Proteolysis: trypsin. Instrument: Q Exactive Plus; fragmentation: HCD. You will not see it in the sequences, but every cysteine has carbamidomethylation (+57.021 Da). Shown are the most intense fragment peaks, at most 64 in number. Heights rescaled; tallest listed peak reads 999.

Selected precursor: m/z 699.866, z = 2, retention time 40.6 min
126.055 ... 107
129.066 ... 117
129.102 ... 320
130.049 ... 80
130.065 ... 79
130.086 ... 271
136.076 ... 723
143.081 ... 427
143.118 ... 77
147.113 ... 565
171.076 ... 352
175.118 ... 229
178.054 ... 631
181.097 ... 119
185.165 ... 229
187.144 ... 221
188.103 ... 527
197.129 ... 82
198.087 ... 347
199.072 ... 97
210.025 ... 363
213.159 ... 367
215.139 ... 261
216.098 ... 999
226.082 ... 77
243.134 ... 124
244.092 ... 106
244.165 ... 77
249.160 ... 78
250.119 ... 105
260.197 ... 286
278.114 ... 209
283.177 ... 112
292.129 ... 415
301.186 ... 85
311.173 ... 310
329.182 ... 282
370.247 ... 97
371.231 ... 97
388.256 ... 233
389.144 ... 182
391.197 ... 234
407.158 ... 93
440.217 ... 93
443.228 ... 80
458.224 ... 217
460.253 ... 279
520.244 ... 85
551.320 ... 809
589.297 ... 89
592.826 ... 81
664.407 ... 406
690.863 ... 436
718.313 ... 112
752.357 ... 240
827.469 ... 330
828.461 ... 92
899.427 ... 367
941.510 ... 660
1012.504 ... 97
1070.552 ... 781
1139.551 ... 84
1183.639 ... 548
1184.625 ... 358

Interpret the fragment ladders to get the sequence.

Precursor m/z 699.866, charge 2+, neutral mass 1397.717 Da.

y ions: C-terminus first, starting mass water plus a proton (19.018):
y1 147.113: +128.095 = K
y2 260.197: +113.084 = L/I
y3 388.256: +128.059 = Q
y4 551.320: +163.064 = Y
y5 664.407: +113.087 = L/I
y6 827.469: +163.062 = Y
y7 941.510: +114.041 = N
y8 1070.552: +129.042 = E
y9 1183.639: +113.087 = L/I
MH+ exceeds the last y ion by 215.09, corresponding to maybe N + T, or Q + S; order not shown

b ions in order from the N-terminus, measured from a proton (1.007):
b2 216.098: +215.091 = maybe N + T, or Q + S; order not shown
b3 329.182: +113.084 = L/I
b4 458.224: +129.042 = E

That gives [gap 215.091]LENYLYQLK; these steps do not settle the rest. Each L may be isoleucine.

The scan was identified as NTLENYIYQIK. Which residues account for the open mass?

215.091 = NT (calculated 215.091)
Calculated mass 1397.719 Da; observed 1397.717 Da.

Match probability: 0.99
Peak labels: 147.113 (y1), 260.197 (y2), 388.256 (y3), 551.320 (y4), 664.407 (y5), 827.469 (y6), 941.510 (y7), 1070.552 (y8), 1183.639 (y9), 216.098 (b2), 329.182 (b3), 458.224 (b4), 129.102 (y1-H2O), 130.086 (y1-NH3), 370.247 (y3-H2O), 371.231 (y3-NH3), 198.087 (b2-H2O), 199.072 (b2-NH3), 311.173 (b3-H2O), 440.217 (b4-H2O), 188.103 (a2), 301.186 (a3), 690.863 (precursor-H2O^2), 187.144 (internal TL-CO), 197.129 (internal TL-H2O), 215.139 (internal TL), 226.082 (internal EN-H2O), 243.134 (internal LE), 244.092 (internal EN), 250.119 (internal NY-CO), 278.114 (internal NY), 292.129 (internal YQ), 389.144 (internal ENY-H2O), 391.197 (internal NYI), 407.158 (internal ENY), 520.244 (internal LENY), 136.076 (Imm-Y)